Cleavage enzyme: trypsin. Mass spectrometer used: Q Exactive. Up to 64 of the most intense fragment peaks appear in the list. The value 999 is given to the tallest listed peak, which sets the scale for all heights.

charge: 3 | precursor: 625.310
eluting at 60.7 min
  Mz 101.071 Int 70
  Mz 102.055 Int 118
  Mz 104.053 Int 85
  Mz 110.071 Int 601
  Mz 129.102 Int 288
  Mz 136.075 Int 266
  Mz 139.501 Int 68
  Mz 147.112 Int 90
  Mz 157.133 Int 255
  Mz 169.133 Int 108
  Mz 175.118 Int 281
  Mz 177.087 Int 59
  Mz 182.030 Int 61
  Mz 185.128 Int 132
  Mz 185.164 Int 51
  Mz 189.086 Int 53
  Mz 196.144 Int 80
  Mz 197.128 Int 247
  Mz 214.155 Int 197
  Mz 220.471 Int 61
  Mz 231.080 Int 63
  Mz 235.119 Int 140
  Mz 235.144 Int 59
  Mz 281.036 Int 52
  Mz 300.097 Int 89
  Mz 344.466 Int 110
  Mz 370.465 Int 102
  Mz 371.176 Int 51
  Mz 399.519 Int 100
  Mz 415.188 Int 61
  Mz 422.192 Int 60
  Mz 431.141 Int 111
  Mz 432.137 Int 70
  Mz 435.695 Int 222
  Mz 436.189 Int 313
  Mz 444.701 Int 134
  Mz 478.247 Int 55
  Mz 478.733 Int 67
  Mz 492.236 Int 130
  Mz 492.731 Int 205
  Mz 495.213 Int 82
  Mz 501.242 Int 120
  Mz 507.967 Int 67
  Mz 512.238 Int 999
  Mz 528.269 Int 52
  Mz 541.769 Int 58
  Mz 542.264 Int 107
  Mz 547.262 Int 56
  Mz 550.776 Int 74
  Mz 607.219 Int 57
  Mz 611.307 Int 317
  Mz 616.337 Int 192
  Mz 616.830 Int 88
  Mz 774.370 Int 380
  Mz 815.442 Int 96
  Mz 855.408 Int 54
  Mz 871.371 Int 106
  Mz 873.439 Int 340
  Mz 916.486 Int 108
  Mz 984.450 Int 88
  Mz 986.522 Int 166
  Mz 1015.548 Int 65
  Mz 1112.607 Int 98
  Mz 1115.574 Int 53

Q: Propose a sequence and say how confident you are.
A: QLAHDGHELVYVPCHR [0.99]

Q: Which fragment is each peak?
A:
101.071 a1
102.055 immonium E
110.071 immonium H
136.075 immonium Y
157.133 internal LA-CO
169.133 internal VP-CO
175.118 y1
185.128 internal LA
197.128 internal VP
214.155 a2
371.176 b7-H2O²⁺
415.188 y3
435.695 b8-H2O²⁺
436.189 b8-NH3²⁺
444.701 b8²⁺
492.236 b9-H2O²⁺
492.731 b9-NH3²⁺
495.213 y4-NH3
501.242 b9²⁺
512.238 y4
541.769 b10-H2O²⁺
542.264 b10-NH3²⁺
547.262 b5-H2O
550.776 b10²⁺
611.307 y5
774.370 y6
871.371 b8-NH3
873.439 y7
984.450 b9-NH3
986.522 y8
1115.574 y9

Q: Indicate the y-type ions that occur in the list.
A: y1, y3, y4, y5, y6, y7, y8 and y9.

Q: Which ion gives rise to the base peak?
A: m/z 512.238 is y4: the last 4 residues (PCHR), charge 1+.

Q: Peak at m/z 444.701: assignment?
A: Peak at m/z 444.701, assigned b8²⁺: the first 8 residues (QLAHDGHE), charge 2+.